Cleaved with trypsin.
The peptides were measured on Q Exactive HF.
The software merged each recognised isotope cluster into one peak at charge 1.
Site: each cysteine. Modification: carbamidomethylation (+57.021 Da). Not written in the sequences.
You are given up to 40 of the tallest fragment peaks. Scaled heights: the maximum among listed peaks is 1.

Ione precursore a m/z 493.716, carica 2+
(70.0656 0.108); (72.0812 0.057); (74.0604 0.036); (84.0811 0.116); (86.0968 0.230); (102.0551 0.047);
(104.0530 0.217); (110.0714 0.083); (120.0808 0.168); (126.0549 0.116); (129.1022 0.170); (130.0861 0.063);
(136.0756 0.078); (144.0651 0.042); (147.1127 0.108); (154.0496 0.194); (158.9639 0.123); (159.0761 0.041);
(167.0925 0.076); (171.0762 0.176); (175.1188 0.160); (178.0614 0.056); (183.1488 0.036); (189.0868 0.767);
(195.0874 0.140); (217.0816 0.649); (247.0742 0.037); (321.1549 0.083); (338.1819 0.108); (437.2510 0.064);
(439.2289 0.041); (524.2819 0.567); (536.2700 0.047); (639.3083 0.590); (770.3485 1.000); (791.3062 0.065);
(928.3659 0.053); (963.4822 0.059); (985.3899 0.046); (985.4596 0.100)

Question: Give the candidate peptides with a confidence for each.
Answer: SEMDSVYR (prob. 99%)

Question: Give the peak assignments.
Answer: 175.1188 [y1]; 338.1819 [y2]; 437.2510 [y3]; 524.2819 [y4]; 639.3083 [y5]; 770.3485 [y6]; 217.0816 [b2]; 321.1549 [y2-NH3]; 189.0868 [a2]; 247.0742 [MD internal]; 72.0812 [imm. V]; 102.0551 [imm. E]; 104.0530 [imm. M]; 136.0756 [imm. Y]